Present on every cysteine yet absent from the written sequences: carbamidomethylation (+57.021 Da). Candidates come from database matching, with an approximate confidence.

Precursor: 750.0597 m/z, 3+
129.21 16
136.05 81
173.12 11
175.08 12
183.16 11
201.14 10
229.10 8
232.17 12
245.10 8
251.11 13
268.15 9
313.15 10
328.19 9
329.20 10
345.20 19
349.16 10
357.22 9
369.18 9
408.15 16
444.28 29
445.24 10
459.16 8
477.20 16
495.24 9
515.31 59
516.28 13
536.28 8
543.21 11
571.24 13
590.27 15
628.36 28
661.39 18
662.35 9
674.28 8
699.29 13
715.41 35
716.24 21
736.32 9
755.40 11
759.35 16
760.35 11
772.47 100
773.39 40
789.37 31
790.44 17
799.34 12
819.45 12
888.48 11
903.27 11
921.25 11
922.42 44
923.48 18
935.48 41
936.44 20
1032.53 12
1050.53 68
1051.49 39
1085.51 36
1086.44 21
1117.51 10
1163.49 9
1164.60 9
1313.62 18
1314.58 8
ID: GESLKPFYYIDYGSLAVIGR
Conf.: 0.99
Chemical formula: C106H158N24O30
Precursor mass error: -0.1 ppm
Intensity explained: 68%
From protein: NADH:ubiquinone reductase (non-electrogenic) (Tery_2062, Q113M1)
Protein positions: 353-372
Explained peaks: {"immonium Y": 136.05, "y3++": 173.12, "y1": 175.08, "y2": 232.17, "y3-NH3": 328.19, "y3": 345.20, "b4-H2O": 369.18, "y4": 444.28, "y4 iso1": 445.24, "y5 or b5": 515.31, "b9++": 543.21, "y6": 628.36, "y7": 715.41, "y7 iso1": 716.24, "y8-NH3": 755.40, "b7": 759.35, "y8": 772.47, "y8 iso1": 773.39, "b8": 922.42, "b8 iso1": 923.48, "y9": 935.48, "y9 iso1": 936.44, "y10-H2O": 1032.53, "y10": 1050.53, "y10 iso1": 1051.49, "b9": 1085.51, "b9 iso1": 1086.44, "y11": 1163.49, "b11": 1313.62, "b11 iso1": 1314.58}

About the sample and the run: Source organism: Trichodesmium erythraeum IMS101. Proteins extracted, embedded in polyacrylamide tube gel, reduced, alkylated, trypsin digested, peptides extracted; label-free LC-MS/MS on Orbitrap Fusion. Recorded for this sample: strain: IMS101. The enzyme used for digestion was trypsin. The mass spectrometer was Orbitrap Fusion. Low-resolution MS/MS; allow 0.5 m/z on fragment masses.